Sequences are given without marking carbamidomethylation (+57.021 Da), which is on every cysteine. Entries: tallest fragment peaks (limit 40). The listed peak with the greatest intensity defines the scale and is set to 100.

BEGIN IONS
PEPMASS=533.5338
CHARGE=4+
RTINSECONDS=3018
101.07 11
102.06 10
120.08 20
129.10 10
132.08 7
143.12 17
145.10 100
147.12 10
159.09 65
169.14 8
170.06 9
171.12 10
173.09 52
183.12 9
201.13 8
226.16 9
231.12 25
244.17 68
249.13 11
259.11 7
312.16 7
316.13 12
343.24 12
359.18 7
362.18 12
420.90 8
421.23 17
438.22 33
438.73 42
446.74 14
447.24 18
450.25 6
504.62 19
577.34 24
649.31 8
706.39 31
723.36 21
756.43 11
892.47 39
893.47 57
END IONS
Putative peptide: EFEVDPEIGHIINGHTPVK (60%)
Peak identities: 102.06 a(1), 120.08 imm. F, 147.12 y(1), 249.13 a(2), 259.11 b(2)-H2O, 343.24 y(3), 504.62 y(14)^3+, 756.43 y(14)^2+

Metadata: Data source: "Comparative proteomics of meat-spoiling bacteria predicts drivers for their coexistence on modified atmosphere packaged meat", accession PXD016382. Experimental condition: material: bacterial cells; medium: meat simulation medium; time: exponential growth phase. The protease used was trypsin. MS2 spectra: HCD, acquired on Q Exactive HF-X.